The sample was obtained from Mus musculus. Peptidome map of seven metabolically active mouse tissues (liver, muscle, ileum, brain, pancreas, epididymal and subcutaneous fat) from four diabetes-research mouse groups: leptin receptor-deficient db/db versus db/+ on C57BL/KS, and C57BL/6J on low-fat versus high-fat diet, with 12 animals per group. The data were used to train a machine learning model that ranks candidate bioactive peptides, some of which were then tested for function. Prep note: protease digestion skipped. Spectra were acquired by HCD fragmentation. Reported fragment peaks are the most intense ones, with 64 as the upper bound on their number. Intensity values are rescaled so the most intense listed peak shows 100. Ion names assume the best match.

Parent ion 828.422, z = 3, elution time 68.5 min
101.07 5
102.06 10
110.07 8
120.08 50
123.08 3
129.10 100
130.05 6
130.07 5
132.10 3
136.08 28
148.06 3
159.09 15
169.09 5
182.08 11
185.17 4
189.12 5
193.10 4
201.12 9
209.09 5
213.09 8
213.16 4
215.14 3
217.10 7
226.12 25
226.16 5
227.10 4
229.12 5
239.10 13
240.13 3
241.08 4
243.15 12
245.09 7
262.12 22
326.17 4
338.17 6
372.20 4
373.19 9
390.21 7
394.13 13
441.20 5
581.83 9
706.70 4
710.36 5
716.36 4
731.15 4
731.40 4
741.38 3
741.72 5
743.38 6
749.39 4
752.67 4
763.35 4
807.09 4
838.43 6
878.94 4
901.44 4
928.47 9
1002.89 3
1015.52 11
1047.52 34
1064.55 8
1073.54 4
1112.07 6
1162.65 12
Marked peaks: 182.08 y1 +Y, 239.10 y2 +G, 338.17 y3 +V, 1047.52 y18²⁺, 741.38 y19³⁺ +K, 262.12 b2 +FN, 390.21 b3 +K, 901.44 b8, 743.38 b12²⁺, 1073.54 b18²⁺, 749.39 y7-CH4SO, 1015.52 y18-CH4SO²⁺, 245.09 b2-NH3, 372.20 b3-H2O, 373.19 b3-NH3, 807.09 p-CH4SO³⁺, 326.17 internal-PDI, 441.20 internal-PDID, 102.06 immonium E, 120.08 immonium F, 136.08 immonium Y, 159.09 immonium W, 741.72 y19³⁺ M+1
Shortlist:
  FNKPDIDAWELRKGM[Oxidation]NTLVGY - strong
Modifications: oxidation on M15
Elemental formula: C112H171N29O33S
Calculated mass: 2482.2315 Da
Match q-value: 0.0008
Source protein: Cytochrome c oxidase subunit 5A, mitochondrial (Cox5a, P12787)
Position in protein: 56-76
Organism: Mus musculus
Residues whose order the peaks leave open: F1-N2, P4-A8, W9-R12, K13-L18